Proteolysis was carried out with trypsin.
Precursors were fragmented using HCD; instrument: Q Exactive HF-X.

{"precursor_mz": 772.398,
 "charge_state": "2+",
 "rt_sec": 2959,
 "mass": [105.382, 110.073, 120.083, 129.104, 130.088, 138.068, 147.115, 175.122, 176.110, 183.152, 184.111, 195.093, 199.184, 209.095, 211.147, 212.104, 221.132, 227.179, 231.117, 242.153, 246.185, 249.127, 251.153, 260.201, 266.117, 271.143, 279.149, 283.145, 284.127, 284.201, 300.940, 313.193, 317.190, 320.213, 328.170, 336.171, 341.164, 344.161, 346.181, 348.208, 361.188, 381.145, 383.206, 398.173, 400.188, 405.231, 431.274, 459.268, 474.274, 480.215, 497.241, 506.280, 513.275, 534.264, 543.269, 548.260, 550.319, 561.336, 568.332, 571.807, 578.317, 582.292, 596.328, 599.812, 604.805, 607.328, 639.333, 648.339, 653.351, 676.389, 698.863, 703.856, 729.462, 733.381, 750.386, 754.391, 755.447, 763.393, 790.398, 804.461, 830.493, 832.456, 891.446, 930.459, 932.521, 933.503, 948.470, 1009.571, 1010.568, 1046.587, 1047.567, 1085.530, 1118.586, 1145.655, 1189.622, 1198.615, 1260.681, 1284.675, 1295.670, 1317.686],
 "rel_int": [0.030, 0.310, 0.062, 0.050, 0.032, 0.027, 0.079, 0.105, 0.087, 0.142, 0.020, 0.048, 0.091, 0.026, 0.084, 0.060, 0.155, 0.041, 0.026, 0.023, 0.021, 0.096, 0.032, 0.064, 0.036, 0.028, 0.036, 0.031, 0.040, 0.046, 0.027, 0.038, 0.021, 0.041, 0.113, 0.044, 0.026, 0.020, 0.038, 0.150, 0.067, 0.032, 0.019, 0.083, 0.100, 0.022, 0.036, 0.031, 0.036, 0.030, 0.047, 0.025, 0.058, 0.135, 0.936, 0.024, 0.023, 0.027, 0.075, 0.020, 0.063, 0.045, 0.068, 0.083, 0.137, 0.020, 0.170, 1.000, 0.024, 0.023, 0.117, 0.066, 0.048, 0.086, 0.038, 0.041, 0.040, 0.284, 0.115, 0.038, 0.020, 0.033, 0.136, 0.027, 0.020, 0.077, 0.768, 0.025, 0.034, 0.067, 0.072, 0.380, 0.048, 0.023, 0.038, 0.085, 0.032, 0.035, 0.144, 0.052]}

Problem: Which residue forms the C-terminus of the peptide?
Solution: Arginine, i.e. R.

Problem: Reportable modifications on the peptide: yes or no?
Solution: Negative.

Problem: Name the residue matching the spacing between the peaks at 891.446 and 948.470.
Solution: Gap: 57.024 | Match: glycine (G) | Residue mass: 57.021

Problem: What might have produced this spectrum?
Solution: FTPLHGTGQMLGER [very strong]

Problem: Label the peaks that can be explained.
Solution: 110.073 (immonium H), 120.083 (immonium F), 175.122 (y1), 183.152 (int(PL-CO)), 211.147 (int(PL)), 221.132 (a2), 231.117 (b2-H2O), 249.127 (b2), 251.153 (int(LH)), 328.170 (b3-H2O), 344.161 (y3-NH3), 346.181 (b3), 348.208 (int(PLH)), 361.188 (y3), 405.231 (int(PLHG)), 431.274 (a4), 459.268 (b4), 474.274 (y4), 506.280 (int(PLHGT)), 534.264 (y10-H2O^2+), 543.269 (y10^2+), 568.332 (a5), 578.317 (b5-H2O), 596.328 (b5), 599.812 (y11^2+), 639.333 (y12-H2O^2+), 648.339 (y12^2+), 653.351 (b6), 698.863 (y13^2+), 733.381 (y6), 754.391 (b7), 763.393 (parent-H2O^2+), 790.398 (y7), 891.446 (y8), 930.459 (y9-H2O), 948.470 (y9), 1085.530 (y10), 1198.615 (y11), 1295.670 (y12)

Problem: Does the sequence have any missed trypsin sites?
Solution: None.

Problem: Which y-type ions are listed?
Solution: y1, y3, y4, y6, y7, y8, y9, y10, y11, y12 and y13.

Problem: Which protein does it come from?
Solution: Phosphoglucomutase (CKN69_00480, A0A7Z8D3Z5, Carnobacterium divergens), residues 236 to 249 (not unique: other genes encoding it, 2).

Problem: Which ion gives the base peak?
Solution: What appears at m/z 648.339 is y12^2+, namely the last 12 residues (PLHGTGQMLGER), charge 2+.